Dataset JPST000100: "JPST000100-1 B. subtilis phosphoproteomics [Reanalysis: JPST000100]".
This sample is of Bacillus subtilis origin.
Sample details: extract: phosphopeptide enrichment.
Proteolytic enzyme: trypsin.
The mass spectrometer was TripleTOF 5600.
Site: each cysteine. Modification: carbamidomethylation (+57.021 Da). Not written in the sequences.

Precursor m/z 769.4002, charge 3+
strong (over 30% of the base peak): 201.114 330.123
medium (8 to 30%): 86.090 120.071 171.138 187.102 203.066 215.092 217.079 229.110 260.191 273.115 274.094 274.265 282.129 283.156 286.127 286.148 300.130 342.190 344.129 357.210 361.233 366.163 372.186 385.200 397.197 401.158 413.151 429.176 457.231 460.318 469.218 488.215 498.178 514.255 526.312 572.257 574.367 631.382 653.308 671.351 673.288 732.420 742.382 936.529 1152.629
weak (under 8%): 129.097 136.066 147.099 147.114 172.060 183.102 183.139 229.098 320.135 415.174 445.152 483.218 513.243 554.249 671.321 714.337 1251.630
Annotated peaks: 147.114 [y1], 460.318 [y4], 574.367 [y5], 631.382 [y6], 732.420 [y7], 936.529 [y9], 457.231 [b4], 572.257 [b5], 671.321 [b6], 742.382 [b7], 554.249 [b5-H2O], 653.308 [b6-H2O]
Best match: DLLDDVADVVVTDGFTGNVTLK
Probability correct: 90%
Error: +4.3 ppm
Cleavages seen: 10 of 21
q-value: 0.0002
Organism: Bacillus subtilis
Observed mass: 2305.179 Da
Order not fixed by the main ion series: D1-D4, D8-D13, G14-F15, V19-L21